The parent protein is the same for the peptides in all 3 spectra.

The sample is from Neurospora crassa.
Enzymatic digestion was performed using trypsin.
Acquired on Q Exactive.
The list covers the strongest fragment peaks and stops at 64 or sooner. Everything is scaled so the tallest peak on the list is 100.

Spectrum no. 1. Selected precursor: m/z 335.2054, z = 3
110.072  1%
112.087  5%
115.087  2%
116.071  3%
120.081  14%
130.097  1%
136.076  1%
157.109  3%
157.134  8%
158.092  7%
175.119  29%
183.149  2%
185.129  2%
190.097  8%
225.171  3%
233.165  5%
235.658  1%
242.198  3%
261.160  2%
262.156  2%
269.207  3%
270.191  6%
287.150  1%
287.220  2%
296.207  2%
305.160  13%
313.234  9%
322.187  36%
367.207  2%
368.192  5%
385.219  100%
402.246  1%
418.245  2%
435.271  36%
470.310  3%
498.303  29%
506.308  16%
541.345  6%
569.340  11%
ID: RLDIAIFR
Probability: 99%
Other contenders: none in contention
Peak identities:
385.219	b3
435.271	y3
322.187	y2
498.303	b4
175.119	y1
506.308	y4
120.081	imm(F)
305.160	y2-NH3
569.340	b5
157.134	int. IA-CO
158.092	y1-NH3
541.345	a5
270.191	b2
368.192	b3-NH3
112.087	imm(R-NH3)
233.165	int. IF-CO
157.109	y1-H2O
242.198	a2
470.310	a4
185.129	int. IA
367.207	b3-H2O
261.160	int. IF
418.245	y3-NH3

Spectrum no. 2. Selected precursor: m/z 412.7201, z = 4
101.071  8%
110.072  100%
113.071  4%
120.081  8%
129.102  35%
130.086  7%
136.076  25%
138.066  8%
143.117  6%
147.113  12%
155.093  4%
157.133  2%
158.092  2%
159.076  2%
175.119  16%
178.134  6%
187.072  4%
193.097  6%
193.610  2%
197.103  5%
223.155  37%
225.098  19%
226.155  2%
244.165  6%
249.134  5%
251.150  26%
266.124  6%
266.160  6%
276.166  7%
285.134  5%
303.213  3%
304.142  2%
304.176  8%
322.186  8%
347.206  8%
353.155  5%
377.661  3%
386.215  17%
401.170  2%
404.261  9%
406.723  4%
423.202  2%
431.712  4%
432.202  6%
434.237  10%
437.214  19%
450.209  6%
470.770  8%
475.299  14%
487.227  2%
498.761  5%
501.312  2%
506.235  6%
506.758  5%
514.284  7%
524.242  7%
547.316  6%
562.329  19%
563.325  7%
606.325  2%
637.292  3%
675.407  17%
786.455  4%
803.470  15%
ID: HIADSPSHQLSATRK
Probability: 99%
Other contenders: none in contention
Peak identities:
110.072	imm(H)
223.155	a2
129.102	y1-H2O
251.150	b2
225.098	int. SH
562.329	y5
437.214	b4
675.407	y6
803.470	y7
475.299	y4
147.113	y1
404.261	y3
322.186	b3
304.176	b3-H2O
101.071	imm(Q)
470.770	y8++
524.242	b5
130.086	y1-NH3
514.284	y9++
450.209	int. PSHQ
266.124	int. HQ
506.235	b5-H2O
353.155	int. SHQ
197.103	int. SH-CO
187.072	int. AD
303.213	y2
487.227	b9++
606.325	y11++
159.076	int. SA
423.202	b8++

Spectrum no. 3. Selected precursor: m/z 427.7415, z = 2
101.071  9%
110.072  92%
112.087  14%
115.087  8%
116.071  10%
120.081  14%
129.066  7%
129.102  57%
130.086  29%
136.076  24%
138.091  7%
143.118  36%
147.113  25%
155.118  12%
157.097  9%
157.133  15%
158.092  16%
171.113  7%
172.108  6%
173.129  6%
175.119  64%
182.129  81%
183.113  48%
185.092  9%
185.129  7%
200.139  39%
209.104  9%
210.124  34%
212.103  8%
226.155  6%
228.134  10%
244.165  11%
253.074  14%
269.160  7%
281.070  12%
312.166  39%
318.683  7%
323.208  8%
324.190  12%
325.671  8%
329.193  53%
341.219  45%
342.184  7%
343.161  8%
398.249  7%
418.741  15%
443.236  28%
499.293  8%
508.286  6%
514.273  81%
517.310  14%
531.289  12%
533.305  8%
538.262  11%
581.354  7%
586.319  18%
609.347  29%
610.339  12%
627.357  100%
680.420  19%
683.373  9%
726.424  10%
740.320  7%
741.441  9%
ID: QVIANPGR
Probability: 90%
Other contenders: none in contention
Peak identities:
627.357	y6
514.273	y5
175.119	y1
329.193	y3
341.219	b3
200.139	a2
312.166	y3-NH3
210.124	b2-H2O
443.236	y4
158.092	y1-NH3
157.133	int. IA-CO
418.741	precursor-H2O++
112.087	imm(R-NH3)
324.190	b3-NH3
228.134	b2
726.424	y7
101.071	a1
212.103	int. NP
323.208	b3-H2O
185.129	int. IA
508.286	b5-H2O

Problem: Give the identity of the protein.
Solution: Small ribosomal subunit protein uS4m (NAM9, Q7SA90).

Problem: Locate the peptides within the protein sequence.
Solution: QVIANPGR (119-126), RLDIAIFR (143-150), HIADSPSHQLSATRK (284-298).

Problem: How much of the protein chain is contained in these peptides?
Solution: The protein has 453 residues and they cover 31 of them (7%).